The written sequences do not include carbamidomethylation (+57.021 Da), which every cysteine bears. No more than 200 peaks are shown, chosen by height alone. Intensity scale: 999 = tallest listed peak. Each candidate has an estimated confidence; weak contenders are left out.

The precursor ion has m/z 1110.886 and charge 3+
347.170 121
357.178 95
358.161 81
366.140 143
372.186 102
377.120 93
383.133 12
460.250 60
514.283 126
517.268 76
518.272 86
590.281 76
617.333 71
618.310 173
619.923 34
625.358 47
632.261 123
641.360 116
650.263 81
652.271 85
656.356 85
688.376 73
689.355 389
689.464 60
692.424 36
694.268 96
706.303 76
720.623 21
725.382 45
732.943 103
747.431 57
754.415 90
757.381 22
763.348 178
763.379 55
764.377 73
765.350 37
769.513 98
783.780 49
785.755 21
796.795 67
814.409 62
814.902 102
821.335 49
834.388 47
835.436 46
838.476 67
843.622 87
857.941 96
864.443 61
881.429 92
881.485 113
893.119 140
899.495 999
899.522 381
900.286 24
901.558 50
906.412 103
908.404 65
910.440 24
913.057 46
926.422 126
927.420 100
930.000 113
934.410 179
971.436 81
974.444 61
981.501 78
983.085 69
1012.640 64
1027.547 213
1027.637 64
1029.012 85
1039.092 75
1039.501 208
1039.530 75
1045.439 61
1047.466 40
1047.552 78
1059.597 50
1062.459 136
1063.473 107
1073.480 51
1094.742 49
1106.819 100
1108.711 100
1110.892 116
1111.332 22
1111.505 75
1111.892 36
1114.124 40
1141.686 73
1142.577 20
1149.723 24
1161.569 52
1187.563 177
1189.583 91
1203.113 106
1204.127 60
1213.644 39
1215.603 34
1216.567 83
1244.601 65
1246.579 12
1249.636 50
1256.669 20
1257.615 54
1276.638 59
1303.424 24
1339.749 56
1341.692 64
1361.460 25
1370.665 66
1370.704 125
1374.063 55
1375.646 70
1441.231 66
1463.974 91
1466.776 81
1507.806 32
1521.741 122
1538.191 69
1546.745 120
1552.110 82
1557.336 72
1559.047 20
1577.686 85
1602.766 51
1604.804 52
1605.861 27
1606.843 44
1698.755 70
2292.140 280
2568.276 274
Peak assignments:
899.50 → y9
689.36 → y7
2292.14 → y22
2568.28 → y24
1027.55 → y10
1039.50 → b8
763.35 → b6
618.31 → y6
514.28 → y10^2
926.42 → b7
1370.70 → b11
632.26 → b5-H2O
347.17 → y3
881.49 → y9-H2O
1203.11 → y23^2
927.42 → b7 iso1
357.18 → int. DLQ
1029.01 → y20-NH3^2
650.26 → b5
517.27 → y5
908.40 → b7-H2O
460.25 → y4
1257.62 → b10
1604.80 → y15
Match: EEYLDIYIFAIGAEVFDSDLQPLATGIGDR
ID confidence: high, 90%
Competing matches: none
Elemental formula: C152H228N34O50; Bond coverage: 14 of 29; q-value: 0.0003; Neutral mass: 3329.636 Da; Order not fixed by the main ion series: E1-D5, F9-A10, G12-V15, F16-L20, P22-L23, G28-R30

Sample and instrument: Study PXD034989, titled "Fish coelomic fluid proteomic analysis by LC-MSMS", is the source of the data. Digest: trypsin. MS used: timsTOF Pro.